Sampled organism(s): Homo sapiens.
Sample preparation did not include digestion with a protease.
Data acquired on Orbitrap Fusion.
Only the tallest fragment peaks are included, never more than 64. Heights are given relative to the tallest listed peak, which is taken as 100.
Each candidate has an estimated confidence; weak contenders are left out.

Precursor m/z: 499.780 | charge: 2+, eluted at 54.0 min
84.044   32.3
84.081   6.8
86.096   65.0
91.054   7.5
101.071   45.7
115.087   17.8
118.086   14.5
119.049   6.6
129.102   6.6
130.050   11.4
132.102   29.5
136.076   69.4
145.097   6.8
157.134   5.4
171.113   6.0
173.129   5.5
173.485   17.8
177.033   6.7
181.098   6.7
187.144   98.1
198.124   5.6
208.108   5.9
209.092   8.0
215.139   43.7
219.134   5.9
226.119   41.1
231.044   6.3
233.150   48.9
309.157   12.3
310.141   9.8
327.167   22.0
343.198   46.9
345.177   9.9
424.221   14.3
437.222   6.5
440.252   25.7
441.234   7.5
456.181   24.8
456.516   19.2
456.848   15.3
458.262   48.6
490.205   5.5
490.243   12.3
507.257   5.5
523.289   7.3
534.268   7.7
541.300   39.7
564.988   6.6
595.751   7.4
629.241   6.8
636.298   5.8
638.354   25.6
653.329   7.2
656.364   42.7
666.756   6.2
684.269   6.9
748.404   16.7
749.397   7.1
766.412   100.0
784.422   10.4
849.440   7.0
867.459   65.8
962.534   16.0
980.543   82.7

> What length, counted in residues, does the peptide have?
The peptide is 9 residues long.

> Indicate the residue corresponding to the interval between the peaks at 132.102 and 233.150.
A gap of 101.048 fits threonine (T), residue mass 101.048.

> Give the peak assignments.
mz,ion
84.044,Q-17 immonium
86.096,L/I immonium
101.071,Q immonium
132.102,y1
187.144,a2
198.124,int QP-28
215.139,b2
226.119,int QP
233.150,y2
309.157,int QPT-18
327.167,int QPT
343.198,b3
424.221,int QPTP
440.252,b4
441.234,y4-17
458.262,y4
523.289,b5-18
541.300,b5
638.354,b6
656.364,y6
748.404,b7-18
766.412,b7
784.422,y7
867.459,b8

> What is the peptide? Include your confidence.
* TIQPTPQTI: fairly high, 95%

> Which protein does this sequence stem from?
Vacuolar protein sorting-associated protein VTA1 homolog (VTA1, Q9NP79), residues 238 to 246.